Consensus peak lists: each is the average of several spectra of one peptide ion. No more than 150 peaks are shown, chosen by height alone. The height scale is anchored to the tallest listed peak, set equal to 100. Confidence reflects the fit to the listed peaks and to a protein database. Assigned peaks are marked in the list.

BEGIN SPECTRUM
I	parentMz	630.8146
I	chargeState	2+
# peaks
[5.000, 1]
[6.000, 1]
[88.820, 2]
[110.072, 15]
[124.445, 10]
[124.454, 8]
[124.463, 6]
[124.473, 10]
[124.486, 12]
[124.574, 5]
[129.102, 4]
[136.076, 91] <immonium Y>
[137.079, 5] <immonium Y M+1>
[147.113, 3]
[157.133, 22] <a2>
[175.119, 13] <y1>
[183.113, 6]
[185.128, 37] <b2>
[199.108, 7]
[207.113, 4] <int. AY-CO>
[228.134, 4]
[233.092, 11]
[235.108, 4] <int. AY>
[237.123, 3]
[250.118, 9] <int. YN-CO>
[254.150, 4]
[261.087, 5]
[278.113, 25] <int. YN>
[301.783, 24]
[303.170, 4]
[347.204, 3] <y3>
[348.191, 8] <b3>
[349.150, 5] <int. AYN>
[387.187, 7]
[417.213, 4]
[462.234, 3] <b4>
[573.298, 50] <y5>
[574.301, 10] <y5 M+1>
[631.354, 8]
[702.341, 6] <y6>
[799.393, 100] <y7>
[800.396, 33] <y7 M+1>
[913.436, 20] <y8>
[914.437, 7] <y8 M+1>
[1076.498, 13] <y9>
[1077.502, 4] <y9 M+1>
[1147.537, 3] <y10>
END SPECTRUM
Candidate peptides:
1. IAYNPEPETAR - confident
Mods: none; Molecular formula: C55H85N15O19; Calculated mass: 1259.6146 Da; Bonds covered: 8 of 10; Protein: Protease 2 (ptrB, P24555); Protein's organism: Escherichia coli; Residues the ladder does not order: P7-E8, T9-A10

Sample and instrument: The biological material was derived from Escherichia coli. These are HCD spectra.